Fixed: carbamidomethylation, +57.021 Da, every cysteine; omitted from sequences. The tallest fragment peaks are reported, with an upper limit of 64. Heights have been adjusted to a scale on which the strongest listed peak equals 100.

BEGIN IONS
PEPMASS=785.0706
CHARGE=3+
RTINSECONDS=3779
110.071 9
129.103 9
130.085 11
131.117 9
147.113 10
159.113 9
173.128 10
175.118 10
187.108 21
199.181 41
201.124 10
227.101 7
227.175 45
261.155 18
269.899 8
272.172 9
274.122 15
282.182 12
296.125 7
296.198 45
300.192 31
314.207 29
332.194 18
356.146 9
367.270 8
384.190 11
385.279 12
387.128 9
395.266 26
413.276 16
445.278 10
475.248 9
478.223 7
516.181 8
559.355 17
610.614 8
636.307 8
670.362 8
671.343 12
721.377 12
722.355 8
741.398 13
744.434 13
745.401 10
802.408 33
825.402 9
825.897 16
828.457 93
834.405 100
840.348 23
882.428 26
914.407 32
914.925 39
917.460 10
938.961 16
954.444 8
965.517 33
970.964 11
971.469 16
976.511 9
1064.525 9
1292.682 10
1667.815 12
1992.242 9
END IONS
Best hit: LLSVLCPEESM(+15.99)IHPSAQIANK, 0.99
Modifications: oxidation on M11 | Chemical formula: C101H169N27O33S2 | Theoretical neutral mass: 2352.1818 Da | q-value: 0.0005 | From protein: Translation initiation factor eIF2B subunit gamma (Eif2b3, P70541) | Residues: 329-349 | Protein's organism: Rattus norvegicus | Order not shown by the fragments: L5-C6, P7-I12, P14-Q17
Marked peaks:
| m/z | ion |
|---|---|
| 110.071 | immonium H |
| 129.103 | y1-H2O |
| 130.085 | y1-NH3 |
| 147.113 | y1 |
| 159.113 | internal SV-CO |
| 173.128 | internal LS-CO |
| 187.108 | internal SV |
| 199.181 | a2 |
| 201.124 | internal LS |
| 227.101 | internal PE |
| 227.175 | b2 |
| 261.155 | y2 |
| 274.122 | internal LC |
| 282.182 | internal LSV-H2O |
| 296.198 | b3-H2O |
| 300.192 | internal LSV |
| 314.207 | b3 |
| 332.194 | y3 |
| 356.146 | internal PEE |
| 384.190 | internal PSAQ |
| 385.279 | a4 |
| 395.266 | b4-H2O |
| 413.276 | b4 |
| 445.278 | y4 |
| 802.408 | y15-CH4SO^2 |
| 825.402 | y15-H2O^2 |
| 825.897 | y15-NH3^2 |
| 828.457 | y8 |
| 834.405 | y15^2 |
| 938.961 | y17-CH4SO^2 |
| 965.517 | y9 |
| 970.964 | y17^2 |
| 971.469 | y17^2 iso1 |
| 1667.815 | y15 |

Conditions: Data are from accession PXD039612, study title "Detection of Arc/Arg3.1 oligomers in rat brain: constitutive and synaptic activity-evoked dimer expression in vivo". Sample species: Rattus norvegicus. DSG-crosslinked tissue lysates immunoprecipitated (anti-Arc antibody or nanobody), SDS-PAGE, Coomassie-stained bands excised, in-gel trypsin digest; nanoLC C18 with Exploris 480, FAIMS (CV -45/-65 V), DDA. Digestion enzyme: trypsin. Instrument: Orbitrap Exploris 480; fragmentation: HCD.